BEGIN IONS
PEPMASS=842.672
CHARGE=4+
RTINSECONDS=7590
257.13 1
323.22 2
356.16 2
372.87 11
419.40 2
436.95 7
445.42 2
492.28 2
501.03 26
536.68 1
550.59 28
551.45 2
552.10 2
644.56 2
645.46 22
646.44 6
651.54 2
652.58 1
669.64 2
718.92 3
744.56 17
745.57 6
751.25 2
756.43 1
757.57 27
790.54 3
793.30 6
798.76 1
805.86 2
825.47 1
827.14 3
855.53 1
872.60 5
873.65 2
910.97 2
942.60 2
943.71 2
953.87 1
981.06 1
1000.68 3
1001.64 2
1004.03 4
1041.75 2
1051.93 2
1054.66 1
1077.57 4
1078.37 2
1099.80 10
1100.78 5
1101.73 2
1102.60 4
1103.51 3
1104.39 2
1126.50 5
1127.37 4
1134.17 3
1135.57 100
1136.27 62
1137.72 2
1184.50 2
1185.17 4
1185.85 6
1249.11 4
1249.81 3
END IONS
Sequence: [TMTpro]-GGPEVQQVPAGERPLWFIC[Carbamidomethyl]SGM[Oxidation]GTQW[Trp->Kynurenin]R
Confidence: 80%
Peaks accounted for: 550.59 [b8^2+], 501.03 [b7^2+], 645.46 [b4], 744.56 [b5], 372.87 [b5^2+], 1099.80 [b8], 745.57 [b5 iso1], 646.44 [b4 iso1], 1100.78 [b8 iso1], 872.60 [b6], 1102.60 [y9], 1103.51 [y9 iso1], 1249.81 [b10-H2O], 1000.68 [b7], 942.60 [y8], 1001.64 [b7 iso1], 873.65 [b6 iso1], 419.40 [b2]

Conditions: Organism(s): Homo sapiens. The protease here was trypsin. MS instrument: Orbitrap Eclipse | fragmentation: CID. MS2 resolution: low (0.5 m/z tolerance).